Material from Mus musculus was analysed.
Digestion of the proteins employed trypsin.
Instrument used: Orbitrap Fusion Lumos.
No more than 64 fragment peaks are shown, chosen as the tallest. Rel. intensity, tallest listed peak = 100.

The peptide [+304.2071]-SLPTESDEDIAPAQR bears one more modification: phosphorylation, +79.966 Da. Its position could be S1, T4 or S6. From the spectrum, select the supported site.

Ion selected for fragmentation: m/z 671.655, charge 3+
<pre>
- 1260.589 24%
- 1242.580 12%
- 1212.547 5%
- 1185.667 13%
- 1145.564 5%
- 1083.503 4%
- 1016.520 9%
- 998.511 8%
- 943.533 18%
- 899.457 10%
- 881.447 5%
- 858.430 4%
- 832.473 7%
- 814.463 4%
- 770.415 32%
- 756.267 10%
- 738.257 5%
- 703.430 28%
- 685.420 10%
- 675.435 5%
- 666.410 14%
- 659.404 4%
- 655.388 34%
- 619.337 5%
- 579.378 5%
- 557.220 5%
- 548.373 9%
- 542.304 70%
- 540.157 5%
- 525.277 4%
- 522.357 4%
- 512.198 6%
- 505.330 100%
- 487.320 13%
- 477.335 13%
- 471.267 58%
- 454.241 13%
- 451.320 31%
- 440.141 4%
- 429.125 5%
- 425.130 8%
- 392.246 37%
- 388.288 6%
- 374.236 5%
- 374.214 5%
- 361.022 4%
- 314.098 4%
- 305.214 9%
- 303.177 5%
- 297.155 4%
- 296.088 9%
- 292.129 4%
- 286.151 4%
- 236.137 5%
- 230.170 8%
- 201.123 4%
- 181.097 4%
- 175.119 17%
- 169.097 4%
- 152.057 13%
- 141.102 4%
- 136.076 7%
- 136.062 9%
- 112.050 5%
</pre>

The modification is assigned to S6: [+304.2071]-SLPTES[+79.9663]DEDIAPAQR. There is a fit between b4 at 703.430 and b5 at 832.473 and S6, and none between b4 at 703.430 and b5 at 832.473 and T4. Localization to S6 is in line with b1 at 392.246, b2 at 505.330 and b4 at 703.430; localization to S1 is not.

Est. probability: 99%
Peaks accounted for: 141.10 (int(AP-CO)); 169.10 (int(AP)); 175.12 (y1); 236.14 (y4^2); 286.15 (y2-NH3); 297.16 (int(PAQ)); 303.18 (y2); 305.21 (whole tag); 374.21 (y3); 392.25 (b1); 454.24 (y4-NH3); 471.27 (y4); 477.34 (a2); 487.32 (b2-H2O); 505.33 (b2); 525.28 (y5-NH3); 542.30 (y5); 655.39 (y6); 675.44 (a4); 685.42 (b4-H2O); 703.43 (b4); 770.42 (y7); 814.46 (b5-H2O); 832.47 (b5); 881.45 (y8-H2O); 899.46 (y8); 1016.52 (b7-H3PO4); 1083.50 (y10-H3PO4); 1145.56 (b8-H3PO4); 1212.55 (y11-H3PO4); 1260.59 (b9-H3PO4)